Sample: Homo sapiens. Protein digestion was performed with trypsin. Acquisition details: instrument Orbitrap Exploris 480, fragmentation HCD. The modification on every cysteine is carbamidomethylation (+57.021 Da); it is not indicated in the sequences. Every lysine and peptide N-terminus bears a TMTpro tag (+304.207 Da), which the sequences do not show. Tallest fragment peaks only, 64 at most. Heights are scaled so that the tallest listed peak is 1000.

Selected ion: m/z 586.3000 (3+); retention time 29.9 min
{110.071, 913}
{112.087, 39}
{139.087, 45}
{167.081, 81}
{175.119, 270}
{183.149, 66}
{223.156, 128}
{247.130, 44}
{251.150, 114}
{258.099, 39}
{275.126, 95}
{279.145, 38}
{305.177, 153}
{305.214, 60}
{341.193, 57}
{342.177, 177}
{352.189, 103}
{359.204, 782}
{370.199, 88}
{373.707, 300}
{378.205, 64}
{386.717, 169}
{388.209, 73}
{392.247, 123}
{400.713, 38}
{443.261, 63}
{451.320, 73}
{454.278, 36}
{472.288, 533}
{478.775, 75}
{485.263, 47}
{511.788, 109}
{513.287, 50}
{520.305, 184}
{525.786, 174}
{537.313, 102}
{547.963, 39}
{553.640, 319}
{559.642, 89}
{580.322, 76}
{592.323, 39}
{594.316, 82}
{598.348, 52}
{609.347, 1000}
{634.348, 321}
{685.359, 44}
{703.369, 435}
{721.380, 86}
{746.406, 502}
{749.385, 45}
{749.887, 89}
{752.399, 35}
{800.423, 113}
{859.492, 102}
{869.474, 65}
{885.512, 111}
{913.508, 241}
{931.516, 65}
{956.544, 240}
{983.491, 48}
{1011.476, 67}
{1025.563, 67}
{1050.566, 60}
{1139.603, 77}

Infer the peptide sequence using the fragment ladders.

Precursor: m/z 586.3000; charge: 3+; neutral mass: 1755.878 Da.

y ions: C-terminus first, starting mass water plus a proton (19.018):
y1 175.119: +156.101 = R
y3 359.204: +184.085 = tentatively P + S, order unknown
y4 472.288: +113.084 = L/I
y5 609.347: +137.059 = H
y6 746.406: +137.059 = H
y7 859.492: +113.086 = L/I
y8 956.544: +97.052 = P
Difference between MH+ and the last y ion: 800.34 = a gap that this step does not resolve

From a start of one proton (1.007), the b ions read from the N-terminal end:
b1 392.247: +391.240 = S with the terminal +304.21
b2 520.305: +128.058 = Q
b3 634.348: +114.043 = N
b ion 1011.476: +377.128 = a gap that this step does not resolve

Given the precursor mass, the b ion at 634.348 and the y ion at 956.544 break bonds that are 167.00 apart: S(+79.97)

Reading, N- to C-terminus: SQNS[Phospho]PLHHL<gap 184.085>R (unresolved stretches are given as masses). Mass does not tell L from I, so L stands for either.

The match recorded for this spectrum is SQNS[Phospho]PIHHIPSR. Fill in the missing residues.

184.085 Da is PS, whose residues add up to 184.085.
Its calculated mass is 1755.874 Da, and the precursor gives 1755.878.

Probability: 0.99
Ions assigned:
ion	m/z
y5	609.35
Imm-H	110.07
y3	359.20
y4	472.29
y6	746.41
b4-H3PO4	703.37
b3	634.35
p-H3PO4³⁺	553.64
y6²⁺	373.71
y1	175.12
b6-H3PO4	913.51
y8	956.54
b2	520.31
y3-NH3	342.18
b7-H3PO4²⁺	525.79
y5²⁺	305.18
internal IH-CO	223.16
b1	392.25
internal IH	251.15
b5-H3PO4	800.42
y7	859.49
internal HH	275.13
b8-H3PO4²⁺	594.32
y10-H3PO4	1139.60
y8²⁺	478.78
internal IHH	388.21
b6	1011.48
y9-H3PO4	1025.56
intact tag	305.21
b7-H3PO4	1050.57
y3-H2O	341.19
internal PIHHI	598.35
y9-H3PO4²⁺	513.29
a6	983.49
internal PIHH	485.26
internal HH-CO	247.13
Imm-R-NH3	112.09
y5-NH3	592.32
y4-H2O	454.28